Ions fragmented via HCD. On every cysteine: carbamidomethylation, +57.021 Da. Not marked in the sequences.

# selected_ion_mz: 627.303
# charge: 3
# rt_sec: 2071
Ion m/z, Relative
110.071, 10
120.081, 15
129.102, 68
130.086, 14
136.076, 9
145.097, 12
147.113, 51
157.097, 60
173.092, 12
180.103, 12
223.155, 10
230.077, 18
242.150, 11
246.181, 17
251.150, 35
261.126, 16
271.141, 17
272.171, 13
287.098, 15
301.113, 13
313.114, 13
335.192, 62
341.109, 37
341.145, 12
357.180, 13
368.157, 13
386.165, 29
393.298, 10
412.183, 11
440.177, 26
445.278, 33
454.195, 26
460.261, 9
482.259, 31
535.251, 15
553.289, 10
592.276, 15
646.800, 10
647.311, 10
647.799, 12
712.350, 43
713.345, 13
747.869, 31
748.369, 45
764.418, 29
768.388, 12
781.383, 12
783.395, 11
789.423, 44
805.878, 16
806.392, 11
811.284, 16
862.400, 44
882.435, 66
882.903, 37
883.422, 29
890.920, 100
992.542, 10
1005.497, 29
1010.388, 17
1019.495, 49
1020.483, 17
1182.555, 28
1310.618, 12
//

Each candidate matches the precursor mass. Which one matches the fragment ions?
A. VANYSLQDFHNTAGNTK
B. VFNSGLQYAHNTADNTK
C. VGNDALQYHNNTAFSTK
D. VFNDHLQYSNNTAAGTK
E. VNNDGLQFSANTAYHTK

Option C, VGNDALQYHNNTAFSTK. How many b and y ions does each candidate match? 3 for A, 2 for B, 16 for C, 2 for D and 2 for E.

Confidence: near certain, 99%
Annotation:
* 110.071 = imm(H)
* 120.081 = imm(F)
* 129.102 = a2
* 130.086 = y1-NH3
* 136.076 = imm(Y)
* 145.097 = internal-TA-CO
* 147.113 = y1
* 157.097 = b2
* 173.092 = internal-TA
* 230.077 = internal-ND
* 242.150 = internal-LQ
* 271.141 = b3
* 287.098 = internal-GND
* 301.113 = internal-NDA
* 335.192 = y3
* 368.157 = b4-H2O
* 386.165 = b4
* 440.177 = b5-NH3
* 482.259 = y4
* 553.289 = y5
* 646.800 = y11-H2O^2
* 712.350 = y12^2
* 747.869 = y13^2
* 748.369 = y13^2 isotope
* 768.388 = y7
* 862.400 = y15^2
* 882.435 = y8
* 890.920 = y16^2
* 1019.495 = y9
* 1182.555 = y10
* 1310.618 = y11